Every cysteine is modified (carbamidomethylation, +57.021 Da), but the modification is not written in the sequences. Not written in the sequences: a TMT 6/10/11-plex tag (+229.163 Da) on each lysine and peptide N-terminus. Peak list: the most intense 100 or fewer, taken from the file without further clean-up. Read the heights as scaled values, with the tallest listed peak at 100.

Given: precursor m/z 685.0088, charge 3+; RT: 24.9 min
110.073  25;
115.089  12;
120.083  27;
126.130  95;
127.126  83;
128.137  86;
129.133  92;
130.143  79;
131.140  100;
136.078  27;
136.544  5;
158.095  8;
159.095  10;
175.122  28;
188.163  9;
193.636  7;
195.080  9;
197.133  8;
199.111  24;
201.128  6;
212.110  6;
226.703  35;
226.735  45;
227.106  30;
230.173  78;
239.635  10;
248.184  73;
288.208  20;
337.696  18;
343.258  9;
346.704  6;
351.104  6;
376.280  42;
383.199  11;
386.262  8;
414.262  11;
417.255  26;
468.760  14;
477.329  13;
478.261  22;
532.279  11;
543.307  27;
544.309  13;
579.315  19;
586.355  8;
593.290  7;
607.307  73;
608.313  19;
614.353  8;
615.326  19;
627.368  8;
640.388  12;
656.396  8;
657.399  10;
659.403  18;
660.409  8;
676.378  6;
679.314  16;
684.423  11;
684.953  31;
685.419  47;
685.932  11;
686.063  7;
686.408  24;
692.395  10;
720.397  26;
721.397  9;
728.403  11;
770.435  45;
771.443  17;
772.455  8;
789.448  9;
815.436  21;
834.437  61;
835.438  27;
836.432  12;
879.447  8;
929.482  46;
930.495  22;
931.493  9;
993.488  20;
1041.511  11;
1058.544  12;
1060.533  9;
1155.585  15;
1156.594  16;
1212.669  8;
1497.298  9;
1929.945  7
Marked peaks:
175.122: y1 +R
288.208: y2 +L
417.255: y3 +E
532.279: y4 +D
679.314: y5 +M[Oxidation]
879.447: y7 +SI
993.488: y8 +N
478.261: b2 +TM[Oxidation]
607.307: b3 +E
720.397: b4 +I
834.437: b5 +N
1060.533: b7 +PE
158.095: y1-NH3
615.326: y5-CH4SO
728.403: y6-CH4SO
815.436: y7-CH4SO
929.482: y8-CH4SO
1058.544: y9-CH4SO
1155.585: y10-CH4SO
414.262: b2-CH4SO
543.307: b3-CH4SO
656.396: b4-CH4SO
770.435: b5-CH4SO
1156.594: b8-H2O
579.315: a3
692.395: a4
230.173: tag ion
126.130: reporter
127.126: reporter
128.137: reporter
129.133: reporter
130.143: reporter
131.140: reporter
544.309: b3-CH4SO isotope
608.313: b3 isotope
721.397: b4 isotope
771.443: b5-CH4SO isotope
772.455: b5-CH4SO 2nd isotope
835.438: b5 isotope
836.432: b5 2nd isotope
930.495: y8-CH4SO isotope
931.493: y8-CH4SO 2nd isotope
Proposed sequence: TM[Oxidation]EINPENSIM[Oxidation]DELR, confident, 99%
Modifications: oxidation on M2 and oxidation on M11; Intensity explained: 64%; Backbone bonds with an ion: 11 of 14; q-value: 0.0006; Precursor neutral mass: 2052.005 Da; Order not fixed by the main ion series: T1-M2, P6-E7, S9-I10

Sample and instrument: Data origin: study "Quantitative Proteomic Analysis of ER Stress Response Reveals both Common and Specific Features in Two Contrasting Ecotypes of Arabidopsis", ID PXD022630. Sample source (organism): Arabidopsis thaliana. Sample conditions: material: whole seedlings. Digest: trypsin. Recorded with HCD fragmentation (instrument: Q Exactive).